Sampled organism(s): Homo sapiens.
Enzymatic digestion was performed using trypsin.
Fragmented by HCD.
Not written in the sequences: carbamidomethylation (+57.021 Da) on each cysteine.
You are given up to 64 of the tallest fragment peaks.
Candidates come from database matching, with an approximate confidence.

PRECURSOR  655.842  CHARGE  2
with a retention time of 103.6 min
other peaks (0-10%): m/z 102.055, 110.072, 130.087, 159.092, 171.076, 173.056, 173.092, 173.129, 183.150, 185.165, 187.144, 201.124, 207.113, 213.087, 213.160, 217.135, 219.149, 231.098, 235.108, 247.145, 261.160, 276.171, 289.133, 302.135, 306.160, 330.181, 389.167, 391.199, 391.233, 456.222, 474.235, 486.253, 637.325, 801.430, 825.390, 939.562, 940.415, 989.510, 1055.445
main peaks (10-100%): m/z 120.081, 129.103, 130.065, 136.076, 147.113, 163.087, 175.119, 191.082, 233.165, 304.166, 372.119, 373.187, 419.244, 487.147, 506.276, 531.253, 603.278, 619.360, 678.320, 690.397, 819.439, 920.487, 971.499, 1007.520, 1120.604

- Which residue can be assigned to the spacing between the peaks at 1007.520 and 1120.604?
  Measured gap 113.084 versus residue mass 113.084: a match to leucine or isoleucine (L/I).

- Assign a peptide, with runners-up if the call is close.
  [+43.0058]-FLSTEAISIMR (prob. 99%)

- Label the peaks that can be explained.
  {"175.12": "y1 +R", "306.16": "y2 +M", "419.24": "y3 +I", "506.28": "y4 +S", "619.36": "y5 +I", "690.40": "y6 +A", "819.44": "y7 +E", "920.49": "y8 +T", "1007.52": "y9 +S", "1120.60": "y10 +L", "191.08": "b1 +[+43.0058]-F", "304.17": "b2 +L", "391.20": "b3 +S", "289.13": "y2-NH3", "801.43": "y7-H2O", "989.51": "y9-H2O", "373.19": "b3-H2O", "474.24": "b4-H2O", "603.28": "b5-H2O", "163.09": "a1", "276.17": "a2", "173.13": "int LS-CO", "201.12": "int LS", "213.09": "int TE-H2O", "231.10": "int TE", "302.14": "int TEA", "389.17": "int STEA", "102.06": "imm. E", "120.08": "imm. F"}